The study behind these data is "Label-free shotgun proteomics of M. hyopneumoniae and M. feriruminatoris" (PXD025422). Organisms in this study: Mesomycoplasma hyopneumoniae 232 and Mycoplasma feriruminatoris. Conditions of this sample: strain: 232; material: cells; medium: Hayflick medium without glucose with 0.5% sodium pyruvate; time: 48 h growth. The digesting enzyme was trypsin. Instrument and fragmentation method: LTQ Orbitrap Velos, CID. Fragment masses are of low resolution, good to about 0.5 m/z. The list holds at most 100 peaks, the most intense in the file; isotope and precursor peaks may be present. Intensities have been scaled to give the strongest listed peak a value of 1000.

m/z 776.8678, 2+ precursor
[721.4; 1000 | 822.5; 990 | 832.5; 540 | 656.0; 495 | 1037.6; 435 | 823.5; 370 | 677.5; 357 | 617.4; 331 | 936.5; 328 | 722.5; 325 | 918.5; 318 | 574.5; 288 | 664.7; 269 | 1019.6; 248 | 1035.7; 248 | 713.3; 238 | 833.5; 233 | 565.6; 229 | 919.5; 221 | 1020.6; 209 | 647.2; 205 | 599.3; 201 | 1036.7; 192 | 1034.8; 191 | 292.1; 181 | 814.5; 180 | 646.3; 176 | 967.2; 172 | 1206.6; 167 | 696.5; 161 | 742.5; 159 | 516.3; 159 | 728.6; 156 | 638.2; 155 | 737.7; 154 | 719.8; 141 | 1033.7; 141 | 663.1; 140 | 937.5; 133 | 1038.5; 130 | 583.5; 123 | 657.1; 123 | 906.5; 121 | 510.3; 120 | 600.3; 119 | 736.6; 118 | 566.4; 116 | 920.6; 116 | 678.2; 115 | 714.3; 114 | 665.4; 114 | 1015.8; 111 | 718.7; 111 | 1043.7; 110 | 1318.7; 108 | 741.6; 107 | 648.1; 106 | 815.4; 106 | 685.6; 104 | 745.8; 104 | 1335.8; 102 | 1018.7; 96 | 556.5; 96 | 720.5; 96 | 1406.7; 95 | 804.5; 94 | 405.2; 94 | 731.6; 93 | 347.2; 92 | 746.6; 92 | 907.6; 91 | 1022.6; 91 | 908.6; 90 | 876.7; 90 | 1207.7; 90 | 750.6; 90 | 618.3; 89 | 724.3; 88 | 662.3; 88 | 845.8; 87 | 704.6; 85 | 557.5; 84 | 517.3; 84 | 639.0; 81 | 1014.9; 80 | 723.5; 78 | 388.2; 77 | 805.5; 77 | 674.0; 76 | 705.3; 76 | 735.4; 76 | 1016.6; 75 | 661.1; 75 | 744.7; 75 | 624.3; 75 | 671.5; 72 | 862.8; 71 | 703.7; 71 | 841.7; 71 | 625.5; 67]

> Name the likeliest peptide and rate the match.
(pyro)-QIYQTNTPNYEAK, 99%

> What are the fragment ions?
347.2 (y3) | 388.2 (b3) | 510.3 (y4) | 516.3 (b4) | 583.5 (y10 2+) | 599.3 (b5-H2O) | 617.4 (b5) | 618.3 (b5 13C) | 624.3 (y5) | 656.0 (y11-H2O 2+) | 721.4 (y6) | 722.5 (y6 13C) | 731.6 (b6) | 814.5 (b7-H2O) | 815.4 (b7-H2O 13C) | 822.5 (y7) | 823.5 (y7 13C) | 832.5 (b7) | 833.5 (b7 13C) | 936.5 (y8) | 937.5 (y8 13C) | 1019.6 (y9-H2O) | 1037.6 (y9) | 1038.5 (y9 13C) | 1043.7 (b9) | 1206.6 (b10) | 1207.7 (b10 13C) | 1406.7 (b12)

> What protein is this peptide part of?
Isoleucine--tRNA ligase (ileS, Q602B7, Mesomycoplasma hyopneumoniae), residues 150 to 162.

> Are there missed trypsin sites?
The peptide contains none.

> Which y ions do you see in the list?
y3, y4, y5, y6, y7, y8, y9 and y10.

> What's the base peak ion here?
That peak, m/z 721.4, is y6: the last 6 residues (PNYEAK), charge 1+.